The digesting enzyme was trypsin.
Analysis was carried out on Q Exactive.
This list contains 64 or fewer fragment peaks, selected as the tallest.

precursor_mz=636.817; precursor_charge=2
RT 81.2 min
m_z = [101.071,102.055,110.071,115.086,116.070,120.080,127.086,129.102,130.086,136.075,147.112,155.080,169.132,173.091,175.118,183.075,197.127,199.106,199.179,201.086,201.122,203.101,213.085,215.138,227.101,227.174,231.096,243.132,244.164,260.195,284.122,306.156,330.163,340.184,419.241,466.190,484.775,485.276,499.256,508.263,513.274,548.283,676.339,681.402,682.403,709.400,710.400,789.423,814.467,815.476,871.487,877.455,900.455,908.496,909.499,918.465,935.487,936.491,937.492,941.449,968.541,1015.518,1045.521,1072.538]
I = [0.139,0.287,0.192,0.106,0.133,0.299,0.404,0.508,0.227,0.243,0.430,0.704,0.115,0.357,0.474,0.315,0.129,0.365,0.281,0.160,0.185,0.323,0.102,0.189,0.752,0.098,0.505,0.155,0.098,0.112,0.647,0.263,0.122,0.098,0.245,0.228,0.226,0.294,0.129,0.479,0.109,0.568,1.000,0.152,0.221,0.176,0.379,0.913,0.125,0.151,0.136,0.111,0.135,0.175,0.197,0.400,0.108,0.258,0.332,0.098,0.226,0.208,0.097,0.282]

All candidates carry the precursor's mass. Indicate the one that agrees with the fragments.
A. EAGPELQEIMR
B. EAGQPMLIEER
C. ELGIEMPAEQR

Best fit: A
Matched b and y ions per candidate: 11 for A, 5 for B and 2 for C.

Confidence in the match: 99%
Fragment assignments:
- y1, 175.118
- y2, 306.156
- y3, 419.241
- y4, 548.283
- y5, 676.339
- y6, 789.423
- y7, 918.465
- y8, 1015.518
- y8++, 508.263
- y9, 1072.538
- b2, 201.086
- y5-NH3++, 330.163
- y7-H2O, 900.455
- y8-H2O++, 499.256
- b2-H2O, 183.075
- b5-H2O, 466.190
- a1, 102.055
- a2, 173.091
- int(GPE), 284.122
- int(PEL), 340.184
- Q immonium, 101.071